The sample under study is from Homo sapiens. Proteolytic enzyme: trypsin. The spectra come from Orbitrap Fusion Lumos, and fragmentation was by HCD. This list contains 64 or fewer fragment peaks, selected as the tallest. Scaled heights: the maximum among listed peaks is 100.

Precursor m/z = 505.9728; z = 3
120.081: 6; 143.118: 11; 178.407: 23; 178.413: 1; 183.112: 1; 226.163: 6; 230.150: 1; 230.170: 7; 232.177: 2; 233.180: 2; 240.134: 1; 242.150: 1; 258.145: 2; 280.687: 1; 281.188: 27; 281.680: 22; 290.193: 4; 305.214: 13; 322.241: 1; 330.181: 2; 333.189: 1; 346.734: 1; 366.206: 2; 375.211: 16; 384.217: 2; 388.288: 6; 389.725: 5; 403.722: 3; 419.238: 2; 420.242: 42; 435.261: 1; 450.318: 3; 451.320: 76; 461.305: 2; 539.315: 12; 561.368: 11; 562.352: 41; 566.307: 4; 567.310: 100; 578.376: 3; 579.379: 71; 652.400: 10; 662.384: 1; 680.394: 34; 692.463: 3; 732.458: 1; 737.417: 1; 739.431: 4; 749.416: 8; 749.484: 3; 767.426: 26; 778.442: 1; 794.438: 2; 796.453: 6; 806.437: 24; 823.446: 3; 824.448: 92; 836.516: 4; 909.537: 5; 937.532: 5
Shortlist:
1) (tmtpro)-DFLSGIQK(tmtpro) (very strong, 99%)
PTMs: a TMTpro tag on the N-terminus and a TMTpro tag on K8
Theoretical neutral mass: 1514.8954 Da
Precursor error: +0.8 ppm
Cleavages seen: 7 of 7
Protein: Phosphatidylinositol 3,4,5-trisphosphate 5-phosphatase 2 (INPPL1, O15357)
Residues: 273-280
Protein's organism: Homo sapiens
Neutral mass: 1514.897 Da
Residues the ladder does not order: none
Fragment annotation: imm. F = 120.08, y1++ = 226.16, LSG-H2O internal = 240.13, IQ internal = 242.15, LSG internal = 258.15, y2-NH3++ = 281.68, y2++ = 290.19, tag ion = 305.21, y3++ = 346.73, b1 = 420.24, y1 = 451.32, a2 = 539.32, y2-H2O = 561.37, y2-NH3 = 562.35, b2 = 567.31, y2 = 579.38, a3 = 652.40, b3-H2O = 662.38, b3 = 680.39, y3 = 692.46, y4-NH3 = 732.46, a4 = 739.43, b4-H2O = 749.42, y4 = 749.48, b4 = 767.43, a5 = 796.45, b5-H2O = 806.44, b5 = 824.45, y5 = 836.52, a6 = 909.54, b6 = 937.53